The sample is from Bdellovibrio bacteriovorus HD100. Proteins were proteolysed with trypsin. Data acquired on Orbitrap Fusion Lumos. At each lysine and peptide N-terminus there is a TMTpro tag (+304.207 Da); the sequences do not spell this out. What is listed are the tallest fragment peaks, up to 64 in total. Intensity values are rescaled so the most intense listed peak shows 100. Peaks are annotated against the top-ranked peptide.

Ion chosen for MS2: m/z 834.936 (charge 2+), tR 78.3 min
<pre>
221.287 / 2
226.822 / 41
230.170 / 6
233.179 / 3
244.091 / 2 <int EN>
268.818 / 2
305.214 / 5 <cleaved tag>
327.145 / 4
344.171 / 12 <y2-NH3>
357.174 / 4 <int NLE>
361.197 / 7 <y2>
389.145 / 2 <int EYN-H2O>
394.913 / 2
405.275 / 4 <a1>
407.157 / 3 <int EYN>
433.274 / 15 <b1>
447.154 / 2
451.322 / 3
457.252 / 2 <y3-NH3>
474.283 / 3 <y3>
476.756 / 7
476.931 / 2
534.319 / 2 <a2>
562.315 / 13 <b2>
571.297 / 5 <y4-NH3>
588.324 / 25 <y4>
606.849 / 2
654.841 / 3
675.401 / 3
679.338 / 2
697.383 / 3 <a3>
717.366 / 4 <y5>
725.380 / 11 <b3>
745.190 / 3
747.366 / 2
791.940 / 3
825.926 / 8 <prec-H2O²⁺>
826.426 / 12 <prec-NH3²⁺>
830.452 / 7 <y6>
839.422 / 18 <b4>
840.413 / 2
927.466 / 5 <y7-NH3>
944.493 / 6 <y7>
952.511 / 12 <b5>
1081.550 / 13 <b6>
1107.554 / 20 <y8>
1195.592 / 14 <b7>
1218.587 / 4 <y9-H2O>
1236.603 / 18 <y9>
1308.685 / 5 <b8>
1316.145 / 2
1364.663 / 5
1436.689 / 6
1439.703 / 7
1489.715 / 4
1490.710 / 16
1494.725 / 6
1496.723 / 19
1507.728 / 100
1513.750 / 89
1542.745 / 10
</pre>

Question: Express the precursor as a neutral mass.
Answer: The m/z less the proton mass (1.00728), all multiplied by 2, is 1667.857 Da.

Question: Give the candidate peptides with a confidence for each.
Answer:
* QEYNLENLWR [firm, 99%]

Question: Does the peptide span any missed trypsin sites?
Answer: Zero missed sites.

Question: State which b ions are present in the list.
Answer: b1, b2, b3, b4, b5, b6, b7 and b8.